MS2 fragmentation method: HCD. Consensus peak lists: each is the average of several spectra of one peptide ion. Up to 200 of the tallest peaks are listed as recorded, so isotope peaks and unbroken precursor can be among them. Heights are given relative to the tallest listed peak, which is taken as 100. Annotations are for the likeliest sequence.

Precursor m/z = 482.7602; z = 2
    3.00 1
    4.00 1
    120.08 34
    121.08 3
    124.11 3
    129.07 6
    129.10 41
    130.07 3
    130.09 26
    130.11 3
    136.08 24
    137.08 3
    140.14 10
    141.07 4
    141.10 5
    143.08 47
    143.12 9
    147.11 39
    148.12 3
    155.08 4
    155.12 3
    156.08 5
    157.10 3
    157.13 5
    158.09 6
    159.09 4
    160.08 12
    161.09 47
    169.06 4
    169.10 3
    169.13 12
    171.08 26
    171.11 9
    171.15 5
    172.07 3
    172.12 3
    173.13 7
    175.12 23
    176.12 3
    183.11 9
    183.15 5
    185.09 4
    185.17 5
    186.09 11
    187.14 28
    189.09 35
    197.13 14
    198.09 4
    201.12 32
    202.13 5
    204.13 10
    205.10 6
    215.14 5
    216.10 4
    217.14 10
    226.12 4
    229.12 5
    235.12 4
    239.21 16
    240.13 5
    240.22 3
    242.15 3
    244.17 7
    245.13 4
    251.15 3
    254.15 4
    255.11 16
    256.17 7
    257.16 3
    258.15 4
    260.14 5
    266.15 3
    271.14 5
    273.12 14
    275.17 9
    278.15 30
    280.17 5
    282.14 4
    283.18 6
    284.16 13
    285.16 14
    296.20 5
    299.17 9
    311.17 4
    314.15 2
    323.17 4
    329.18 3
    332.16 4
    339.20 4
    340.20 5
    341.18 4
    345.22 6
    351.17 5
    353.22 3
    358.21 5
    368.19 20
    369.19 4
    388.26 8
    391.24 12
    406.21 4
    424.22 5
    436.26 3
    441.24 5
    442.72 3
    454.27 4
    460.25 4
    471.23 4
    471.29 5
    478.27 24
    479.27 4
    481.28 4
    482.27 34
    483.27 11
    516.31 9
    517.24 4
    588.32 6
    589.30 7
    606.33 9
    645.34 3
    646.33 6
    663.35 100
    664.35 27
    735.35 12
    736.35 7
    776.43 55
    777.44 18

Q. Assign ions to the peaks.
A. 147.11 = y1 +K, 278.15 = y2 +M, 391.24 = y3 +L, 478.27 = y4 +S, 606.33 = y5 +Q, 663.35 = y6 +G, 776.43 = y7 +L, 189.09 = b2 +ST, 129.10 = y1-H2O, 130.09 = y1-NH3, 260.14 = y2-H2O, 460.25 = y4-H2O, 588.32 = y5-H2O, 589.30 = y5-NH3, 645.34 = y6-H2O, 646.33 = y6-NH3, 323.17 = y6-H2O²⁺, 171.08 = b2-H2O, 284.16 = b3-H2O, 341.18 = b4-H2O, 161.09 = a2, 255.11 = int. GQS-H2O, 273.12 = int. GQS, 299.17 = int. LGQ, 311.17 = int. QSL-H2O, 314.15 = int. SLM-H2O, 329.18 = int. QSL, 332.16 = int. SLM, 130.11 = y1-H2O+i, 148.12 = y1+i, 479.27 = y4+i, 664.35 = y6+i, 777.44 = y7+i

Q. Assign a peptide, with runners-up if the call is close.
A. STLGQSLMK - 99%